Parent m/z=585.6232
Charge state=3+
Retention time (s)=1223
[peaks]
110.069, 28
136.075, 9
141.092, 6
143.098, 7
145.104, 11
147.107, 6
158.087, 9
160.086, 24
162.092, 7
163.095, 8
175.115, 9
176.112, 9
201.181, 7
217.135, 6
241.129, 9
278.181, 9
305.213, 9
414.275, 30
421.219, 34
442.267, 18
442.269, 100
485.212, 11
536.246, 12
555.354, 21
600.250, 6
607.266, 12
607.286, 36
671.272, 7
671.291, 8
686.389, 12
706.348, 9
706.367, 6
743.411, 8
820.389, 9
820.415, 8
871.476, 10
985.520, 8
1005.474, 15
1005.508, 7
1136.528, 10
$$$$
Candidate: [iTRAQ8plex]-HIMGQNVADYM[Oxidation]R
Certainty: 0.99
Other candidates: n/a
Chemical formula: C67[13C]7H119N22[15N]O22S2; Mass error: -3.9 ppm; Intensity explained: 61%; Cleavages seen: 9 of 11; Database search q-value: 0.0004; Protein: Large ribosomal subunit protein uL18 (Rpl5, P47962); Protein positions: 198-209; Taxon: Mus musculus; Observed mass: 1753.848 Da; Order not shown by the fragments: Y10-R12
Fragment annotation:
| m/z | ion |
|---|---|
| 110.069 | imm H |
| 136.075 | imm Y |
| 278.181 | b2++ |
| 305.213 | tag ion |
| 414.275 | a1 |
| 421.219 | y3-CH4SO |
| 442.269 | b1 |
| 485.212 | y3 |
| 536.246 | y4-CH4SO |
| 555.354 | b2 |
| 600.250 | y4 |
| 671.291 | y5 |
| 686.389 | b3 |
| 706.348 | y6-CH4SO |
| 743.411 | b4 |
| 820.389 | y7-CH4SO |
| 871.476 | b5 |
| 985.520 | b6 |
| 1005.474 | y9-CH4SO |

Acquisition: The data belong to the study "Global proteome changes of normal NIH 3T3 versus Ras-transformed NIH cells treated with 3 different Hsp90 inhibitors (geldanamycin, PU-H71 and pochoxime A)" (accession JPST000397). Sample from Mus musculus. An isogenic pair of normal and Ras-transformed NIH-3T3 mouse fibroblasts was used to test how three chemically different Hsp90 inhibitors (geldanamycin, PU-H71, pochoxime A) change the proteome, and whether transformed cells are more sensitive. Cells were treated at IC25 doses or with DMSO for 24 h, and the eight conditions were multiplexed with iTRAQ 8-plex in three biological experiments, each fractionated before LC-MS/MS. Sample conditions: material: cultured fibroblast cells; time: 24 h treatment; medium: DMEM with 10% fetal bovine serum; mixed in run: normal NIH-3T3 and Ras-transformed NIH-3T3 cells treated with vehicle (DMSO), geldanamycin, PU-H71 or pochoxime A. Cleavage enzyme: trypsin. Spectra from TripleTOF 5600.